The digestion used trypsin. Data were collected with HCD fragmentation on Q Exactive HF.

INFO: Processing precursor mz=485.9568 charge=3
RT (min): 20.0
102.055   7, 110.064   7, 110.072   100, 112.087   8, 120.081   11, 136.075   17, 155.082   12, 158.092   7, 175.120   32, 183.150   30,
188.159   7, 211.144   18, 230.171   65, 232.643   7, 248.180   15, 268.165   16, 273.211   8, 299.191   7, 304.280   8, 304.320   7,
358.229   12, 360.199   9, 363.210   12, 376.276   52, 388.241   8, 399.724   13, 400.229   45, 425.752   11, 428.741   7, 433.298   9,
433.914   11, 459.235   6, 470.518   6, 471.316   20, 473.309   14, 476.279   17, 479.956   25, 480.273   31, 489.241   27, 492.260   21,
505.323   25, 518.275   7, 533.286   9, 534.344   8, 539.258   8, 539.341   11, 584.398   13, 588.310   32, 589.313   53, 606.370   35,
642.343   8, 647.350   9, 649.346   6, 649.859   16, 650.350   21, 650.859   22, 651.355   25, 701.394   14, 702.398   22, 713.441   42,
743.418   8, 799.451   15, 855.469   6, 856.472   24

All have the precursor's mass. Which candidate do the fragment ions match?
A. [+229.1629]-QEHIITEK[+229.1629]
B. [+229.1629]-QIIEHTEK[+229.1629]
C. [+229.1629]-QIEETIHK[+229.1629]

It is B, [+229.1629]-QIIEHTEK[+229.1629]. b and y ions that find a matching peak: 6 for A, 10 for B and 3 for C.

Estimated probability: 99%
Fragment annotation:
102.055,immonium E
110.072,immonium H
230.171,cleaved tag
358.229,b_1
363.210,y_4-H2O++
376.276,y_1
425.752,b_5++
471.316,b_2
476.279,b_6++
479.956,precursor-H2O+++
480.273,precursor-NH3+++
505.323,y_2
584.398,b_3
606.370,y_3
713.441,b_4
743.418,y_4